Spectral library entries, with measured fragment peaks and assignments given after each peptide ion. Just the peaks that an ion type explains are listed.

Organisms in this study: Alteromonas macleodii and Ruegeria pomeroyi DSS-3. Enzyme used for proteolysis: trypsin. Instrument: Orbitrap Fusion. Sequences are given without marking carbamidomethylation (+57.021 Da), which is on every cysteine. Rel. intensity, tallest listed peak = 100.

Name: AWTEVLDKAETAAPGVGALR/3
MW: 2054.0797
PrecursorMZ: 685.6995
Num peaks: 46
155.081 9 internal PG
157.133 3 internal AL-28
159.091 10 immonium W
173.092 6 internal TA
175.119 11 y1
185.128 3 internal AL
201.087 2 internal AE
201.123 15 internal EV-28
203.103 3 internal TE-28
213.085 3 internal TE-18
226.119 6 internal APG
229.118 15 internal EV
230.129 17 a2
231.097 10 internal TE
244.129 5 internal DK
254.150 3 internal PGV
258.123 26 b2
271.176 2 y2-17
312.152 3 internal TEV-18
315.168 2 internal DKA
325.187 3 internal APGV
330.165 10 internal TEV
335.205 32 y7^2
341.158 2 b3-18
359.170 5 b3
370.724 3 y8^2
382.209 3 internal PGVGA
416.261 13 y4
428.250 3 internal LDKA
470.202 4 b4-18
488.212 4 b4
515.330 7 y5
569.271 4 b5-18
572.354 20 y6
587.284 5 b5
613.804 3 b11-18^2
669.403 100 y7
740.440 19 y8
811.478 11 y9
899.487 7 y18^2
912.522 10 y10
1014.522 3 b9
1041.563 10 y11
1112.600 10 y12
1143.562 4 b10
1355.733 3 y14
Chance of being right: 0.99

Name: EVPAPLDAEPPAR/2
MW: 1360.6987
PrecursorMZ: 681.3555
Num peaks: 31
158.092 2 y1-17
159.077 3 internal DA-28
169.097 34 internal PA
175.119 20 y1
183.149 33 internal PL-28
187.071 8 internal DA
201.123 40 a2
211.109 4 b2-18
211.144 19 internal PL
229.118 17 b2
266.150 7 internal PAP
300.155 3 internal LDA
308.160 10 b3-18
326.170 25 b3
379.195 3 b4-18
397.208 12 b4
423.235 11 y4-17
440.261 87 y4
483.255 100 y9^2
494.263 4 b5
518.772 8 y10^2
526.251 12 internal PLDAE
567.301 11 y11^2
569.301 9 y5
640.341 33 y6
755.365 54 y7
868.453 22 y8
904.447 35 b9-18
965.502 79 y9
1036.539 12 y10
1133.594 34 y11
Chance of being right: 0.99